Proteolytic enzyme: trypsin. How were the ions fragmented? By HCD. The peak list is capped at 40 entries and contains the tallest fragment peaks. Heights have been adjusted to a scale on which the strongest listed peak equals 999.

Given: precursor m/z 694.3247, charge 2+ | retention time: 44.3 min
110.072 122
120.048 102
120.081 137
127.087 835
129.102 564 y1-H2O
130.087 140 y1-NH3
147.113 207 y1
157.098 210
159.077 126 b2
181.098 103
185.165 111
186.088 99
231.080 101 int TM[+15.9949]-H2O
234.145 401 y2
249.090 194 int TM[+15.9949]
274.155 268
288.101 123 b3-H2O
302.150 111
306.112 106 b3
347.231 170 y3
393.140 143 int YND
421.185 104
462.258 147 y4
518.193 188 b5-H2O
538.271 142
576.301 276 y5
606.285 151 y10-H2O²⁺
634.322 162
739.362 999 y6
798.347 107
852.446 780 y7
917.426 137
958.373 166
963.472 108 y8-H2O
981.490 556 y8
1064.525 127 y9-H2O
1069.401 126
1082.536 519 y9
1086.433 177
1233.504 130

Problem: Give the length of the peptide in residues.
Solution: Peptide length = 12 residues.

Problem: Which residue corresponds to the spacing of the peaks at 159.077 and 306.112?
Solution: Difference 147.035, in line with methionine (M) with oxidation (residue mass 147.035).

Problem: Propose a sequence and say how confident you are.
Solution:
1. GTM[+15.9949]TEIYNDLSK, 0.99